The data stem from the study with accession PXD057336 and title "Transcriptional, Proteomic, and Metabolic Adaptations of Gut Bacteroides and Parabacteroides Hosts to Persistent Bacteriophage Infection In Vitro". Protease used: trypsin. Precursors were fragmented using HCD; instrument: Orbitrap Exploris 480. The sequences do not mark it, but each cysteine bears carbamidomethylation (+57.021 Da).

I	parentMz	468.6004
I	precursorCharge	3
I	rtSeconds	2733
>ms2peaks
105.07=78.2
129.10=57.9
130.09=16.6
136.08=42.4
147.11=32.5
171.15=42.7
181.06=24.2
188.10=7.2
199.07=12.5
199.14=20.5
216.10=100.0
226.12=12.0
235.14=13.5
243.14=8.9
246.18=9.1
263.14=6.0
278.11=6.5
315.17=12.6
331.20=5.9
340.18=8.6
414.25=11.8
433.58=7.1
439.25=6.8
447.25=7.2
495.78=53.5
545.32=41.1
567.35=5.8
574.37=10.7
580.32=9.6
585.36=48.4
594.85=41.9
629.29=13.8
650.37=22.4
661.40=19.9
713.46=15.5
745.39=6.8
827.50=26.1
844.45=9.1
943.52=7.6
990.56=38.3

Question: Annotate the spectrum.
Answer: 129.10 [y1-18], 130.09 [y1-17], 136.08 [imm(Y)], 147.11 [y1], 171.15 [int(VV-28)], 188.10 [a2], 199.07 [b2-17], 199.14 [int(VV)], 216.10 [b2], 235.14 [int(VY-28)], 243.14 [int(NK)], 246.18 [y2], 263.14 [int(VY)], 278.11 [int(YN)], 315.17 [b3], 340.18 [int(PEL)], 414.25 [y7^2], 439.25 [int(PELV)], 495.78 [y8^2], 545.32 [y9^2], 567.35 [y5-18], 585.36 [y5], 594.85 [y10^2], 650.37 [y11-17^2], 713.46 [y6], 827.50 [y7], 990.56 [y8]

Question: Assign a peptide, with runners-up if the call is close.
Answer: SQVVYNKPELVK
How sure: near certain

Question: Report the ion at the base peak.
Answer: m/z 216.10 is labelled b2, which refers to the first 2 residues (SQ), charge 1+.

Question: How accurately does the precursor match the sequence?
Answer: Against the calculated m/z of 468.6013, the error is -1.9 ppm.